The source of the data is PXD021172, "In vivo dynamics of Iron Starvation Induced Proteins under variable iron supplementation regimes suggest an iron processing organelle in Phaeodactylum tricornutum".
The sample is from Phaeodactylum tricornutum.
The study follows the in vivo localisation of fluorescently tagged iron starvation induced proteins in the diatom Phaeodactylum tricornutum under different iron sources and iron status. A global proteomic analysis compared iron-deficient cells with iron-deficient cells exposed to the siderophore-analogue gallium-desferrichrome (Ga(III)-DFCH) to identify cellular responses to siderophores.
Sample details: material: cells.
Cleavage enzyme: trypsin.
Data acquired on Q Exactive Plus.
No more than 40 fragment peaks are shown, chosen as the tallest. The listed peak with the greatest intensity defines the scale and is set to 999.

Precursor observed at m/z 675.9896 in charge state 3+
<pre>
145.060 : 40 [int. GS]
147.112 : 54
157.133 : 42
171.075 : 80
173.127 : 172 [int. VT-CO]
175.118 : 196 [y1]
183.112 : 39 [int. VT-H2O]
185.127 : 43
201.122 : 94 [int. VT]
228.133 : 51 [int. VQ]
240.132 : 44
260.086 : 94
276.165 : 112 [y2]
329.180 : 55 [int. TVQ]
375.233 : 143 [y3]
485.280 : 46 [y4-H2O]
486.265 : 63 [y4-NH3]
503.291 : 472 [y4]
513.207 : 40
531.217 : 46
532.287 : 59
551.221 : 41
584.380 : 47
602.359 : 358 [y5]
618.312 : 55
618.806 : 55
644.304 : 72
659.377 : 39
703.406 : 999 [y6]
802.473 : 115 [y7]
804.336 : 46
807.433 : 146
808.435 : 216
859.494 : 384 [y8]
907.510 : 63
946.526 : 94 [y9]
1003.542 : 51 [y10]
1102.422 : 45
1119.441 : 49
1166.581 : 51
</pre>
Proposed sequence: (+57.02)-VSMC(+57.02)TLC(+57.02)NGSGVTVQVTR (uncertain, 60%); VSM(+57.02)C(+57.02)TLC(+57.02)NGSGVTVQVTR (outside chance, 5%)
The fragments leave the site open.
Neutral mass: 2024.947 Da